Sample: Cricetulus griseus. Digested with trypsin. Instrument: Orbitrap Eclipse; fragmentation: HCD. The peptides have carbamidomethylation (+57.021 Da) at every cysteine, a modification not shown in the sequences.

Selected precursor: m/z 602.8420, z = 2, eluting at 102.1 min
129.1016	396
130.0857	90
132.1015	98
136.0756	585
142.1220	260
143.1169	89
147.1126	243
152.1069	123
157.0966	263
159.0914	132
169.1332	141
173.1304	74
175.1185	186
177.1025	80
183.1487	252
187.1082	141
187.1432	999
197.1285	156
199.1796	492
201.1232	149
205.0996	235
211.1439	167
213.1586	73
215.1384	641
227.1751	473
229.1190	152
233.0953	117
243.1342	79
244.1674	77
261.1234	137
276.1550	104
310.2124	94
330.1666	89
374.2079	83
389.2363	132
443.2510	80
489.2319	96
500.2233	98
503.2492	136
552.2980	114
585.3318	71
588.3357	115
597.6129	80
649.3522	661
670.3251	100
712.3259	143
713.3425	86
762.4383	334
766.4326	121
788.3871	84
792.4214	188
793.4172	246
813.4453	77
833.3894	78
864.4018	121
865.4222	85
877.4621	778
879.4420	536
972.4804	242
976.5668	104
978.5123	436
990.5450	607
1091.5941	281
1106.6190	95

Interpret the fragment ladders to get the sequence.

Neutral precursor mass: 1203.669 Da, from m/z 602.8420 at charge 2+.

y ladder from the C-terminus, baseline water + proton = 19.018:
y1 147.1126: +128.0948 = K
y2 276.1550: +129.0424 = E
y3 389.2363: +113.0813 = L/I
y4 552.2980: +163.0617 = Y
y5 649.3522: +97.0542 = P
y6 762.4383: +113.0861 = L/I
y7 877.4621: +115.0238 = D
y8 990.5450: +113.0829 = L/I
y9 1091.5941: +101.0491 = T
Delta (MH+ - last y): 113.08 = L/I

b series | from N-terminus | start H+ (1.007):
b2 215.1384: +214.1311 = a mass that would fit L/I + T
b4 443.2510: +228.1126 = a mass that would fit D + L/I, or E + V, or M + P

The spectrum matches LTIDLPYLEK, whose calculated mass is 1203.675 Da. The ladders do not distinguish L from I.

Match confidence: very strong, 99%
Peak identities:
129.10  y1-H2O
130.09  y1-NH3
136.08  imm(Y)
147.11  y1
183.15  internal-LP-CO
187.14  a2
197.13  b2-H2O
201.12  internal-ID-CO
211.14  internal-LP
215.14  b2
229.12  internal-ID
243.13  internal-LE
261.12  internal-PY
276.16  y2
310.21  b3-H2O
330.17  internal-TID
374.21  internal-LPY
389.24  y3
443.25  b4
489.23  internal-DLPY
503.25  internal-PYLE
552.30  y4
649.35  y5
762.44  y6
877.46  y7
990.55  y8
1091.59  y9